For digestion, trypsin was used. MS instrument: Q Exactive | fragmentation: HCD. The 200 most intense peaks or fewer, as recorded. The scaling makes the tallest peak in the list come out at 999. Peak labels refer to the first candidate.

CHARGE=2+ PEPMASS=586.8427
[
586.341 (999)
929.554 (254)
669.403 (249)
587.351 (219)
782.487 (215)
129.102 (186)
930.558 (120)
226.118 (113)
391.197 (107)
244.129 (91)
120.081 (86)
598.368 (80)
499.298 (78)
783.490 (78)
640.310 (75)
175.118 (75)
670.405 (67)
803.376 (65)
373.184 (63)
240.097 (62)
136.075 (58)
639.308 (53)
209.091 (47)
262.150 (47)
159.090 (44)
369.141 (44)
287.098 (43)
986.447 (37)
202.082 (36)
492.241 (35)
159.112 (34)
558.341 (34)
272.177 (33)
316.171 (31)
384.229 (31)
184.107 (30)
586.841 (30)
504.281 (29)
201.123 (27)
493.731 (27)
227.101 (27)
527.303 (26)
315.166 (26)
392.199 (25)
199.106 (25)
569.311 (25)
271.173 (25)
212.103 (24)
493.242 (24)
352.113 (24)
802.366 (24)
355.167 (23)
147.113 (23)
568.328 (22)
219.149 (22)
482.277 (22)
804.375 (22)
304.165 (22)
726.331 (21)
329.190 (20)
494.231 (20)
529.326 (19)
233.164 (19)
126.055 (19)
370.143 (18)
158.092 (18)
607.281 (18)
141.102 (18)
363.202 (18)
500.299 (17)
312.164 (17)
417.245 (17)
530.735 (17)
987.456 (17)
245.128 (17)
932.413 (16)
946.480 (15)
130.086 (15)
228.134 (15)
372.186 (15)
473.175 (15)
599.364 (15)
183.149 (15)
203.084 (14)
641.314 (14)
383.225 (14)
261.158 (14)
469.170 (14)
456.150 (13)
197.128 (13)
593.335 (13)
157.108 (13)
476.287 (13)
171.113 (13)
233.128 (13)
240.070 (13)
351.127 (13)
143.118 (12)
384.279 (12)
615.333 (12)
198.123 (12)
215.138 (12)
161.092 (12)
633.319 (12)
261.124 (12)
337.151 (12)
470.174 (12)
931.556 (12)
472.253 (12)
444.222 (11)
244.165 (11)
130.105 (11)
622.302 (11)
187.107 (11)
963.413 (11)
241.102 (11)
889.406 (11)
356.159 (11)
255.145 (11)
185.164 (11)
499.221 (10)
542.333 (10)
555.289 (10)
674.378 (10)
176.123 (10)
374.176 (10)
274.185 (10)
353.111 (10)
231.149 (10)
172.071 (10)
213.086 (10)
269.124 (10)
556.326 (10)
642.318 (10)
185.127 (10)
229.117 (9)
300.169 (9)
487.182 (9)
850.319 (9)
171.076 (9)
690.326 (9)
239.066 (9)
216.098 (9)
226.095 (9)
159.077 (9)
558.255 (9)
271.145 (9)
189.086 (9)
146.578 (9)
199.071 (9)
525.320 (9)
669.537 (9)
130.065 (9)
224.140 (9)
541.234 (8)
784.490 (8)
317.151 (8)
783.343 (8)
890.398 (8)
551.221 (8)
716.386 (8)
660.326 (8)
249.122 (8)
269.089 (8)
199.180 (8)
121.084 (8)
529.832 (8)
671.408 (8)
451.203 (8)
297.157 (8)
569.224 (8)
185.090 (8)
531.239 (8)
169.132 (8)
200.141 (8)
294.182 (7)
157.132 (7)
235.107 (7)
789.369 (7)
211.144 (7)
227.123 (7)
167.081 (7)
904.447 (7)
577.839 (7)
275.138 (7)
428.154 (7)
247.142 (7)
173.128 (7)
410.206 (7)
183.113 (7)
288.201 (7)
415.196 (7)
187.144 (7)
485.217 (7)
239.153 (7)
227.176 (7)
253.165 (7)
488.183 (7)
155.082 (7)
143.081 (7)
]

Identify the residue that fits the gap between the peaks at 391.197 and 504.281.
The distance between the peaks is 113.084, which fits the residue mass of leucine or isoleucine (L/I), 113.084.

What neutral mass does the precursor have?
M = (m/z − 1.00728) × 2 = 1171.671 Da.

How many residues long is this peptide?
11 amino acid residues.

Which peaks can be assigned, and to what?
120.081 Imm-F, 121.084 Imm-F isotope, 143.118 internal AV-CO, 155.082 internal GP, 157.108 y1-H2O, 157.132 internal IA-CO, 158.092 y1-NH3, 171.113 internal AV, 175.118 y1, 176.123 y1 isotope, 185.127 internal IA, 226.118 b2-H2O, 227.101 b2-NH3, 227.123 b2-H2O isotope, 228.134 internal AVG, 233.164 internal FI-CO, 244.129 b2, 255.145 y2-NH3, 261.158 internal FI, 312.164 y3-NH3, 329.190 y3, 363.202 a3, 373.184 b3-H2O, 391.197 b3, 392.199 b3 isotope, 476.287 a4, 499.298 y5, 500.299 y5 isotope, 504.281 b4, 529.326 y10 2+, 529.832 y10 2+ isotope, 577.839 parent-H2O 2+, 586.841 parent 2+, 598.368 y6, 669.403 y7, 670.405 y7 isotope, 671.408 y7 2nd isotope, 782.487 y8, 783.490 y8 isotope, 784.490 y8 2nd isotope, 929.554 y9, 930.558 y9 isotope, 931.556 y9 2nd isotope

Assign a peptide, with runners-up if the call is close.
DKFIAVGLGPR
Conf.: 99%

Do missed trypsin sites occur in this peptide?
After K2; 1 in total.

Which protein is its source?
Thylakoid lumenal 29 kDa protein, chloroplastic (TL29, P82281), residues 257 to 267 (not unique: other genes encoding it, 2).